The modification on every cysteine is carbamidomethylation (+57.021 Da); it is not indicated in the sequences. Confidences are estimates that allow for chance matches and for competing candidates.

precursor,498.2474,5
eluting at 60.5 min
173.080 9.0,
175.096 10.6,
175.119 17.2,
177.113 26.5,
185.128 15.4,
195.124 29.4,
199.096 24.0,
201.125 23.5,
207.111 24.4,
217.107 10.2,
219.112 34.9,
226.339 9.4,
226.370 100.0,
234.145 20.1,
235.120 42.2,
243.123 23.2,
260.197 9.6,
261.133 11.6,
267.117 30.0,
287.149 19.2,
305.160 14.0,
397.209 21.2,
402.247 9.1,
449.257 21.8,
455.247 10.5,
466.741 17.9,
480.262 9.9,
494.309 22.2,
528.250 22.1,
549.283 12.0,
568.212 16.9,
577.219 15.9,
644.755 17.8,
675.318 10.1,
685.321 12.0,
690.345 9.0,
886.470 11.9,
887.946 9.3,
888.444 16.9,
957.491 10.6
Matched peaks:
- 494.309: y4
- 888.444: y15++ isotope
- 185.128: b2
- 886.470: y7
- 957.491: y8
- 260.197: y2
- 887.946: y15++
- 690.345: y12++
Candidate peptides:
* LAYMPHTFFIGDHANMFPHLK, probable, 90%
Mods: none; Chemical formula: C118H167N29O27S2; Theoretical neutral mass: 2486.2028 Da; Mass error: -0.9 ppm; Matched intensity: 13%; Bond coverage: 7 of 20; From protein: UDP-N-acetylglucosamine--peptide N-acetylglucosaminyltransferase 110 kDa subunit (OGT, O15294); Position in protein: 696-716; Precursor neutral mass: 2486.201 Da

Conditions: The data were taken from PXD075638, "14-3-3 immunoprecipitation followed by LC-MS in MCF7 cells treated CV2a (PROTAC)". Source organism: Homo sapiens. Experimental condition: strain: MCF7; material: cells; extract: pan-14-3-3 immunoprecipitation. Digestion protease: trypsin. Mass spectrometer Orbitrap Exploris 480, fragmentation HCD.